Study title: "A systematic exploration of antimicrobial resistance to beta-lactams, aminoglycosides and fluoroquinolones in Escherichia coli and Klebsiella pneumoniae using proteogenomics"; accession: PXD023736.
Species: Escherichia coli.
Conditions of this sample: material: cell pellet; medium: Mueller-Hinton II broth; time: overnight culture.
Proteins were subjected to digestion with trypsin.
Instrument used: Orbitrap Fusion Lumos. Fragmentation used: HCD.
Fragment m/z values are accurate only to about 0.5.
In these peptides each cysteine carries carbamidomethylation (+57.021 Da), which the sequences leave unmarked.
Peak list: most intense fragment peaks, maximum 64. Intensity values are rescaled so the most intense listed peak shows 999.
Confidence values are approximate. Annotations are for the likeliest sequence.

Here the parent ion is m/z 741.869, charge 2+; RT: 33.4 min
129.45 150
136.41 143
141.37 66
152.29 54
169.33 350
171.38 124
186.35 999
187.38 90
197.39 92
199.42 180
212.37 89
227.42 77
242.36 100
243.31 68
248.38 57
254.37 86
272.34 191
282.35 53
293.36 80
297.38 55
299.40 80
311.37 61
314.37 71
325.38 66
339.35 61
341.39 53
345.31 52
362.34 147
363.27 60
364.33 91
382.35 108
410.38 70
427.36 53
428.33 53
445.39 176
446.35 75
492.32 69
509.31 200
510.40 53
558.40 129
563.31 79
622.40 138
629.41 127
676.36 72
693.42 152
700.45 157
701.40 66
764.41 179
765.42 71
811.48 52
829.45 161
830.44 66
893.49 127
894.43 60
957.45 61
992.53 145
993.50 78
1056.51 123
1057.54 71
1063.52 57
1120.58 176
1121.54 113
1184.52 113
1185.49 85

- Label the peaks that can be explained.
  b2 (186.35), b3 (299.40), b4-NH3 (339.35), y3-NH3 (345.31), y3 (362.34), b5-NH3 (410.38), b5 (427.36), y4-NH3 (492.32), y4 (509.31), y4 isotope (510.40), y5 (622.40), y6-NH3 (676.36), y6 (693.42), y7 (764.41), y7 isotope (765.42), y8 (893.49), y8 isotope (894.43), b10-NH3 (957.45), y9 (1056.51), y9 isotope (1057.54), y11 (1184.52), y11 isotope (1185.49)

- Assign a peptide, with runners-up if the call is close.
  GQIGAYEAALM(+15.99)NTK
Confidence: confident, 99%